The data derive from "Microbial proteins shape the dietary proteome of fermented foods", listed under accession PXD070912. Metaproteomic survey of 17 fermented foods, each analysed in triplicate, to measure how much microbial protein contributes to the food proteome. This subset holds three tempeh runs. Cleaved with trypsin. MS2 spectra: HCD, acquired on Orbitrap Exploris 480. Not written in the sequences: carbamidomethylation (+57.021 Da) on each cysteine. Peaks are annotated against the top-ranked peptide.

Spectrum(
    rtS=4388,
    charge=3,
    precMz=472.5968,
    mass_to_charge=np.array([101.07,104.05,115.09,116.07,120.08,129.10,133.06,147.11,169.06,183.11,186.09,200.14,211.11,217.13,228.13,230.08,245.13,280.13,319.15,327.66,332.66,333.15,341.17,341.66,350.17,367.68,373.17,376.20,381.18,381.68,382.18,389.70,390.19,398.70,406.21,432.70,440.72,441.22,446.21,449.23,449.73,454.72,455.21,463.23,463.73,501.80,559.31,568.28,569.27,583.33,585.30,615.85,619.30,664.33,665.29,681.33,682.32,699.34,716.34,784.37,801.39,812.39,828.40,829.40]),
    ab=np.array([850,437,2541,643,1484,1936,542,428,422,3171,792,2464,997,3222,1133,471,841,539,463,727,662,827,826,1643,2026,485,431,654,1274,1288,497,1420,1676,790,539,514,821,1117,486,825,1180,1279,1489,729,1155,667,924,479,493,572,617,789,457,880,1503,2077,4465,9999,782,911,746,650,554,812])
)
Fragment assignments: 147.11 = y1, 501.80 = y9^2, 559.31 = y10^2, 615.85 = y11^2, 186.09 = b2, 129.10 = y1-18, 116.07 = y2-17^2, 169.06 = b2-17
Best hit: ANLDDDVIKALTK
How sure: very likely
Modifications: none; Elemental formula: C61H106N16O22; Calculated mass: 1414.7668 Da; Error: +1.3 ppm; Share of listed intensity explained: 9%; Cleavages seen: 4 of 12; Precursor neutral mass: 1414.769 Da; Stretches of unproven order: A1-N2, D5-T12